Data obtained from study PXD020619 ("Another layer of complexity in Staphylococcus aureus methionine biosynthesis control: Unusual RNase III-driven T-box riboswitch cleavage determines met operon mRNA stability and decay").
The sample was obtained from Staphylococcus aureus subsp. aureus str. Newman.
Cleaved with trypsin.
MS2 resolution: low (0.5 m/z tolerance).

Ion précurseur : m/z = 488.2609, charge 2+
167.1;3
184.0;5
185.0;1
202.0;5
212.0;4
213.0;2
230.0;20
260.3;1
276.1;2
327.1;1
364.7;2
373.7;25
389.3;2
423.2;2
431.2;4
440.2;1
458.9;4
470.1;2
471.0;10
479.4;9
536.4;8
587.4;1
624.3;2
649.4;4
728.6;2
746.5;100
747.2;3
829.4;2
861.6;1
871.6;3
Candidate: NDPIFLEK, probability 99%
Modified residues: none | Chemical formula: C45H70N10O14 | Calculated mass: 974.5073 Da | Error: -0.1 ppm | Explained intensity: 81% | Cleavages seen: 6 of 7 | Organism: Staphylococcus aureus | Order not fixed by the main ion series: L6-E7
Marked peaks: 202.0 -> a(2), 212.0 -> b(2)-H2O, 230.0 -> b(2), 364.7 -> y(6)-H2O++, 373.7 -> y(6)++, 389.3 -> y(3), 423.2 -> b(4)-NH3, 431.2 -> y(7)++, 440.2 -> b(4), 479.4 -> precursor-H2O++, 536.4 -> y(4), 587.4 -> b(5), 649.4 -> y(5), 746.5 -> y(6), 829.4 -> b(7)